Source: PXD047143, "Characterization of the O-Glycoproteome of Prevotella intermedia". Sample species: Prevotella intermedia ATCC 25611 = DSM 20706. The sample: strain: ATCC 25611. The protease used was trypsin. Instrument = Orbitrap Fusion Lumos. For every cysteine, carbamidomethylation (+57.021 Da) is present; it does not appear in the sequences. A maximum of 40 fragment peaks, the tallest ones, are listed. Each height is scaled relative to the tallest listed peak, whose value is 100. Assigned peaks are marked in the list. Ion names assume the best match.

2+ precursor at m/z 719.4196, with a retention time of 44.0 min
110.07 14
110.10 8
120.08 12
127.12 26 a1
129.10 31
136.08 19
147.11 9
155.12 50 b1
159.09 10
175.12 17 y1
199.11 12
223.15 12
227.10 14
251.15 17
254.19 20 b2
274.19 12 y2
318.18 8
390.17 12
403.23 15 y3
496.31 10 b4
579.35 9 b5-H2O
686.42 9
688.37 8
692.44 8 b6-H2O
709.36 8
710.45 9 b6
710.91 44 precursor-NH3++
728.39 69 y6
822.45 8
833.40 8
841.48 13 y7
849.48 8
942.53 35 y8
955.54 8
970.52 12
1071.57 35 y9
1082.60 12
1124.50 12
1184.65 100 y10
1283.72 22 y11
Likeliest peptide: (+26.02)-KVLETIPLDEVR, highly likely
Modified residues: an acetaldehyde adduct on the N-terminus | Monoisotopic mass: 1436.8239 Da | Cleavages seen: 9 of 11 | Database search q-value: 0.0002 | Neutral mass: 1436.825 Da | Order not shown by the fragments: P7-D9